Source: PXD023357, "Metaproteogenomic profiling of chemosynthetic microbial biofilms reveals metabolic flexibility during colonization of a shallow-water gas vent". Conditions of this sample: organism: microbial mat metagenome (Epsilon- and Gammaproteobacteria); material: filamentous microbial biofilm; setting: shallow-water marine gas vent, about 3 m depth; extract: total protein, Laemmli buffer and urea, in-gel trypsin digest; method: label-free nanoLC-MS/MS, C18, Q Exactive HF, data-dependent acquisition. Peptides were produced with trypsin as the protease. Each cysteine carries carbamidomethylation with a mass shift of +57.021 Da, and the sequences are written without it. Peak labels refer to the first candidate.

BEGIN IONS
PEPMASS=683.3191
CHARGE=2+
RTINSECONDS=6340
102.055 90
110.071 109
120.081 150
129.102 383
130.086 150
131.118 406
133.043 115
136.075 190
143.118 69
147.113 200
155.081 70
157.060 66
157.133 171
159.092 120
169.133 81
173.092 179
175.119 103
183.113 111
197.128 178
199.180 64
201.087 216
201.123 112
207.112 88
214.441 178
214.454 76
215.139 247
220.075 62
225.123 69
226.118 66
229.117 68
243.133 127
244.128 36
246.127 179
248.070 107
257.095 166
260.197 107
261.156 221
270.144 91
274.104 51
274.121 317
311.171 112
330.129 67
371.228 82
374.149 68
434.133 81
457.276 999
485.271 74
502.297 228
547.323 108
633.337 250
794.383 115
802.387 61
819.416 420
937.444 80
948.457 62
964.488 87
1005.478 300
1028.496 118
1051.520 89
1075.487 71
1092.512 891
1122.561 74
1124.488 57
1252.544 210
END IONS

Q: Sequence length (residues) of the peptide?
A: It contains 11 residues.

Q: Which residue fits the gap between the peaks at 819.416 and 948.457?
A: The residue mass of glutamate (E) is 129.043, which matches the gap of 129.041.

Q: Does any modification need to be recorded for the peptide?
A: No modifications to list.

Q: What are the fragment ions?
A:
147.11,y(1)
260.20,y(2)
502.30,y(4)
633.34,y(5)
819.42,y(6)
948.46,y(7)
1005.48,y(8)
1092.51,y(9)
1252.54,y(10)
274.12,b(2)
129.10,y(1)-H2O
130.09,y(1)-NH3
371.23,y(3)-NH3
485.27,y(4)-NH3
802.39,y(6)-NH3
1075.49,y(9)-NH3
246.13,a(2)
274.10,internal-SGE
374.15,internal-MNQ
434.13,internal-CSGE
102.06,E immonium
133.04,C(cam) immonium
159.09,W immonium

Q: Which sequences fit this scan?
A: ICSGEWMNQLK
ID confidence: confident, 99%

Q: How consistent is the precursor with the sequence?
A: Theory gives m/z 683.3181; the error is then +1.4 ppm.

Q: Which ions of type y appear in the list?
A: y1, y2, y4, y5, y6, y7, y8, y9 and y10.